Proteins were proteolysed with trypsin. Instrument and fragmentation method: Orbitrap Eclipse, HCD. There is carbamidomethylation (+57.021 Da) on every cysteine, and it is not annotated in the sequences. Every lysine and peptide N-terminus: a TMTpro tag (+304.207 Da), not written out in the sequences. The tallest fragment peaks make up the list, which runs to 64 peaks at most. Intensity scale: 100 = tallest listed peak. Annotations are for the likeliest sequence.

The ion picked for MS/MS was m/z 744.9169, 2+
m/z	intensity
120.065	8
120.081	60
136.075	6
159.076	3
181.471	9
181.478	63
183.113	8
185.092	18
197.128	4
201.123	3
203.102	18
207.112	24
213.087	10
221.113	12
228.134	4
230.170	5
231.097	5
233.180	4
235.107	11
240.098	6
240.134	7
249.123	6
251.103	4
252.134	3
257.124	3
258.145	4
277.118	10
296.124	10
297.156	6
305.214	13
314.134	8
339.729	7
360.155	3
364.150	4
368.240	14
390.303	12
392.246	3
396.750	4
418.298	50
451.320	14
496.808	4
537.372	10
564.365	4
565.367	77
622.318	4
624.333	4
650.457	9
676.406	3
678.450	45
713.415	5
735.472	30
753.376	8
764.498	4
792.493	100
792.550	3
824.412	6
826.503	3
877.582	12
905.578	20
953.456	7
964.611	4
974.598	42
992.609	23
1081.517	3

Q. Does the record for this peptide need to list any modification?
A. Modifications to report: none.

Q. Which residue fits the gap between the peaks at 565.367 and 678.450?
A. Gap: 113.083 | Match: leucine or isoleucine (L/I) | Residue mass: 113.084

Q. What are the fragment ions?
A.
ion	m/z
y1+	120.065
y2+	221.113
b1+	418.298
b2+	565.367
b3+	678.450
b4+	735.472
b5+	792.493
b6+	905.578
b7+	992.609
y2-H2O+	203.102
b7-H2O+	974.598
a1+	390.303
a2+	537.372
a3+	650.457
a5+	764.498
a6+	877.582
a7+	964.611
int LS-H2O	183.113
int LS	201.123
int SF-CO	207.112
int ET-H2O	213.087
int IGG	228.134
int ET	231.097
int SF	235.107
int GLS-H2O	240.134
int FE-CO	249.123
int GLS	258.145
int FE	277.118
int SFE	364.150
imm F	120.081
cleaved tag	305.214

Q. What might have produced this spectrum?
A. LFIGGLSFETT
Reliability: almost certain, 99%
Alternative assignments: none in contention

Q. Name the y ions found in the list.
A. y1 and y2.

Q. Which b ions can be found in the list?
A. b1, b2, b3, b4, b5, b6 and b7.